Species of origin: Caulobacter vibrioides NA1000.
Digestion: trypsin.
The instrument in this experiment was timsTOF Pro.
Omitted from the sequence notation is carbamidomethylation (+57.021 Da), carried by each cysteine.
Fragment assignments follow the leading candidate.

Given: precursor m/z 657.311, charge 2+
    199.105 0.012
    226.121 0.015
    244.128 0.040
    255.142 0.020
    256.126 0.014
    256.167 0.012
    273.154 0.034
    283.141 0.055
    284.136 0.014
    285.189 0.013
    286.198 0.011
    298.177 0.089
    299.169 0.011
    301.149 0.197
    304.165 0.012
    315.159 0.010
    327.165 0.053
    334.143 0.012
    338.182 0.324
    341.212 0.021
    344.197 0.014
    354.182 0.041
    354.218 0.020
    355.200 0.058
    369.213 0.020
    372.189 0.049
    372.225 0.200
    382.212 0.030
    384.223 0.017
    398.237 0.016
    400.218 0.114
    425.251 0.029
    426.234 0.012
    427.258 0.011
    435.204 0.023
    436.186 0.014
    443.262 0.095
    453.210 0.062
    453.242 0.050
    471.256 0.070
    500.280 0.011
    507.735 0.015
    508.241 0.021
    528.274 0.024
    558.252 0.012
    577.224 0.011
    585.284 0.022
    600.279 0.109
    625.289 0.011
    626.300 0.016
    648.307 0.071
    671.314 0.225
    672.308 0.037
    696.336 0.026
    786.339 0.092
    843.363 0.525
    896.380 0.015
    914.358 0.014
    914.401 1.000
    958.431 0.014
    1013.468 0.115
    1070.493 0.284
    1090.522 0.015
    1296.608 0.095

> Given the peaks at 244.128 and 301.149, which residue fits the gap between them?
The spacing comes out at 57.021. That corresponds to glycine (G), residue mass 57.021.

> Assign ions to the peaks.
b3-H2O (226.12) | b3 (244.13) | int VGV (256.17) | a4 (273.15) | b4-H2O (283.14) | b4 (301.15) | y2 (338.18) | a5 (372.23) | b5-H2O (382.21) | b5 (400.22) | y3-NH3 (436.19) | a6 (443.26) | y3 (453.21) | b6-H2O (453.24) | b6 (471.26) | a7 (500.28) | b7 (528.27) | y11^2 (585.28) | y4 (600.28) | b8-H2O (625.29) | precursor-H2O^2 (648.31) | y5 (671.31) | b9-H2O (696.34) | y6 (786.34) | y7 (843.36) | y8-H2O (896.38) | y8 (914.40) | b11-H2O (958.43) | y9 (1013.47) | y10 (1070.49)

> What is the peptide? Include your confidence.
1. SGVGVAGDAFDYR, 0.99

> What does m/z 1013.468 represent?
Ion: y9. m/z: 1013.468. Corresponds to the last 9 residues (VAGDAFDYR), charge 1+.

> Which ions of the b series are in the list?
b3, b4, b5, b6 and b7.

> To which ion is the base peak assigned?
m/z 914.401 is assigned as y8, that is, the last 8 residues (AGDAFDYR), charge 1+.

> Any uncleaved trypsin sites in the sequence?
It has none.